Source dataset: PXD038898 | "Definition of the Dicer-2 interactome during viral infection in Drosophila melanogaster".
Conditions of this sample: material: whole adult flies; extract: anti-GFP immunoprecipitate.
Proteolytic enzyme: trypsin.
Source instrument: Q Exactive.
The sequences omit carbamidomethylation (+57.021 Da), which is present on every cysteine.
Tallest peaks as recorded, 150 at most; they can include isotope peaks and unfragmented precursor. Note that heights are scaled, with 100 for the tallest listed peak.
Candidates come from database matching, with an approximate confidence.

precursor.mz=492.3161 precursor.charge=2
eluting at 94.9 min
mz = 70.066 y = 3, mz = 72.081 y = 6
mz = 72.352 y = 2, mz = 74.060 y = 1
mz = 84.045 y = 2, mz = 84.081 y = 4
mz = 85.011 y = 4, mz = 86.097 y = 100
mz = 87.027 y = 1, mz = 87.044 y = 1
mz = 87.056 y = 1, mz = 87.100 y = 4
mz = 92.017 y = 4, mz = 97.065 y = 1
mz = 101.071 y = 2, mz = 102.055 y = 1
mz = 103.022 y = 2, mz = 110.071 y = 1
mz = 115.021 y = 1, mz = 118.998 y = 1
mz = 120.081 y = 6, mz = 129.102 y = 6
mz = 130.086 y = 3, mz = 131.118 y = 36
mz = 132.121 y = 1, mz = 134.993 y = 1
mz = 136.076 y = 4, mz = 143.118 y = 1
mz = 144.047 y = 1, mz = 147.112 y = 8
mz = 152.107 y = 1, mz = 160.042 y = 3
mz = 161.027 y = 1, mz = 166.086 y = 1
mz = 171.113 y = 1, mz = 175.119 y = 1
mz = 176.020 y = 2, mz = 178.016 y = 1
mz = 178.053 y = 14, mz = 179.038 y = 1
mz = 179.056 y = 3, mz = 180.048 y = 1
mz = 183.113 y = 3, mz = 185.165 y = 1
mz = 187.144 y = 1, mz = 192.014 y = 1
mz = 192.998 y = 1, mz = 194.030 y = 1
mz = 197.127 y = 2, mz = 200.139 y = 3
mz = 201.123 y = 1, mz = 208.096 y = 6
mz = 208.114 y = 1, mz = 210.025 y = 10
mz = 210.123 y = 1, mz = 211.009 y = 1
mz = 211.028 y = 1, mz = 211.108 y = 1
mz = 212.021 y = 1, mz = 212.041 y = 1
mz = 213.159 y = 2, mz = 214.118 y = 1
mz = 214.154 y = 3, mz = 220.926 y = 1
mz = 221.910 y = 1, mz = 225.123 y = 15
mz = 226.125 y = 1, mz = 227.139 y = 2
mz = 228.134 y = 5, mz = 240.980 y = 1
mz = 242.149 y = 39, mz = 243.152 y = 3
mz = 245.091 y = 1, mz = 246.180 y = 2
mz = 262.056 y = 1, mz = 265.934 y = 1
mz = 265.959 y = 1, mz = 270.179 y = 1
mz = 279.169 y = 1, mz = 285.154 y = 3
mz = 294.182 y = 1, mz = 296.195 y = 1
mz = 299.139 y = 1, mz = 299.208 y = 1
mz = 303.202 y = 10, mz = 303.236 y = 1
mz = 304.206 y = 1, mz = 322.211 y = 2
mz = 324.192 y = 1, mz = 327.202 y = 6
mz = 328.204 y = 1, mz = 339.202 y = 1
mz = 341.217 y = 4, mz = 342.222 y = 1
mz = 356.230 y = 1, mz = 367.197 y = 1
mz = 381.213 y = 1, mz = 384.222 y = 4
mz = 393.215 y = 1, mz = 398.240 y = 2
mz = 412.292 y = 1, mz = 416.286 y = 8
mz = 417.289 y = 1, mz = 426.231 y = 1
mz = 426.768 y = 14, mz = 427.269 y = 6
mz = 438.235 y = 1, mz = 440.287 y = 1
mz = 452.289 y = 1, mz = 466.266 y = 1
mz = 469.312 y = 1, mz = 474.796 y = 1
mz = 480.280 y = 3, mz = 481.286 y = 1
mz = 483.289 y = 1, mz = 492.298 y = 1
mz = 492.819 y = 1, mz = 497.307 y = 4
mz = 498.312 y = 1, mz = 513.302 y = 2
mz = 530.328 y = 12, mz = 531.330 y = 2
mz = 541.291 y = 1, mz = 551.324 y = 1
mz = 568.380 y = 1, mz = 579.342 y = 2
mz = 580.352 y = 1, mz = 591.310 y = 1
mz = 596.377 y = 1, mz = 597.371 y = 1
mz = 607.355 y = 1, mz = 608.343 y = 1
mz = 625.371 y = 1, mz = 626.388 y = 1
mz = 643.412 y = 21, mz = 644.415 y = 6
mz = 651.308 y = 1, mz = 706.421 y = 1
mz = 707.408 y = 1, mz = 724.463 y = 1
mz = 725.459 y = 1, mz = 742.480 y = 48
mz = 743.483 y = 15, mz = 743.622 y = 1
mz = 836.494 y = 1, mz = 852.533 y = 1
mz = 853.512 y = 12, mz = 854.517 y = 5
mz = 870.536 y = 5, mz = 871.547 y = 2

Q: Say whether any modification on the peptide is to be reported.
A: None.

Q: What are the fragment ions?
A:
- immonium L/I, 86.097
- y7+, 742.480
- b2+, 242.149
- y6+, 643.412
- b2-NH3+, 225.123
- y7+ M+1, 743.483
- y8-NH3+, 853.512
- y5+, 530.328
- y3+, 303.202
- y4+, 416.286
- y1+, 147.112
- y6+ M+1, 644.415
- y1-H2O+, 129.102
- int(VLN), 327.202
- immonium V, 72.081
- y8+, 870.536
- y8-NH3+ M+1, 854.517
- int(QV), 228.134
- b3+, 341.217
- int(NLGV), 384.222
- immonium K-NH3, 84.081
- int(QV-CO), 200.139
- a2+, 214.154
- y1-NH3+, 130.086
- int(NLG), 285.154
- b2+ M+1, 243.152
- y2+, 246.180
- y5+ M+1, 531.330
- immonium Q-NH3, 84.045
- immonium Q, 101.071
- y5-NH3+, 513.302
- int(LNLG), 398.240
- y6++, 322.211
- y8+ M+1, 871.547
- int(VL), 213.159
- int(VLNL), 440.287
- b3-NH3+, 324.192
- int(LG-CO), 143.118
- int(VL-CO), 185.165
- y7-NH3+, 725.459
- b2-NH3+ M+1, 226.125
- y4+ M+1, 417.289
- y3+ M+1, 304.206
- immonium N, 87.056
- y6-NH3+, 626.388
- int(LGV), 270.179
- b3+ M+1, 342.222
- int(VLN) M+1, 328.204
- int(LG), 171.113

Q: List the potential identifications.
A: LQVLNLGVK
Assignment confidence: 0.99

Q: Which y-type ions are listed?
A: y1, y2, y3, y4, y5, y6, y7 and y8.

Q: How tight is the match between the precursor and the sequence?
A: Referenced to the computed m/z of 492.3160, the error is +0.1 ppm.

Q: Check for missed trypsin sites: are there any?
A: Zero.